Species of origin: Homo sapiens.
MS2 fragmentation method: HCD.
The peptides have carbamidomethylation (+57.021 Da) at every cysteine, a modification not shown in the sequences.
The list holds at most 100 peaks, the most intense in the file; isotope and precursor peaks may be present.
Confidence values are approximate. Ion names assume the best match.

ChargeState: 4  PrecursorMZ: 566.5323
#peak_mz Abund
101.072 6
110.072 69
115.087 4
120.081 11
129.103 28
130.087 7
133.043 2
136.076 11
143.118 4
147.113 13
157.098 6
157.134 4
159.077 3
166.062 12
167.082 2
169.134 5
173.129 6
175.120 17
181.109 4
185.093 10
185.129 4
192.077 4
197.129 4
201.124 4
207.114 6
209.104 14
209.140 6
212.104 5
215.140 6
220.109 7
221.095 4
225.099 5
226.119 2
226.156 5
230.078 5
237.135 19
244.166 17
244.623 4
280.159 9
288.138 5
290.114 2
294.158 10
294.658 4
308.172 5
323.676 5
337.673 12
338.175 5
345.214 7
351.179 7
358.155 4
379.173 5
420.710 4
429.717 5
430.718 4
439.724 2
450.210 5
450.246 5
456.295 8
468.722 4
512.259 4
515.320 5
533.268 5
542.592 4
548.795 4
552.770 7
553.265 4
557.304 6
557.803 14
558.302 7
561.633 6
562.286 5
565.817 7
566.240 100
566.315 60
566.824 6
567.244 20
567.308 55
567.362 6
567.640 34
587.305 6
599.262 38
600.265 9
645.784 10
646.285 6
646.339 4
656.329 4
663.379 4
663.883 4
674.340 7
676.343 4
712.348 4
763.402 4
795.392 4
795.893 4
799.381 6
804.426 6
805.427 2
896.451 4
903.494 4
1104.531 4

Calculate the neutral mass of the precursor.
2262.100 Da, from (m/z − 1.00728) × 4.

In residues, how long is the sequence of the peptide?
A total of 22 residues.

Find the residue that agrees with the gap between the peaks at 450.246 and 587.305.
For a gap of 137.059, the match is histidine (H), with residue mass 137.059.

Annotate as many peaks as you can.
221.095 is y2+ +AM, 358.155 is y3+ +H, 599.262 is y6+ +PGS, 712.348 is y7+ +I, 799.381 is y8+ +S, 468.722 is y9++ +H, 1104.531 is y11+ +PA, 552.770 is y11++, 795.392 is y16++, 237.135 is b2+ +VH, 450.246 is b4+ +VN, 587.305 is b5+ +H, 294.158 is b5++, 674.340 is b6+ +S, 337.673 is b6++, 429.717 is b8++ +PS, 656.329 is b6-H2O+, 420.710 is b8-H2O++, 209.140 is a2+, 646.339 is a6+, 351.179 is internal HVN, 379.173 is internal PGSH, 450.210 is internal PGSHA, 110.072 is imm H, 294.658 is b5++ 13C, 338.175 is b6++ 13C, 600.265 is y6+ 13C, 795.893 is y16++ 13C

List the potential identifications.
VHVNHSPSISTPAHSIPGSHAM 0.99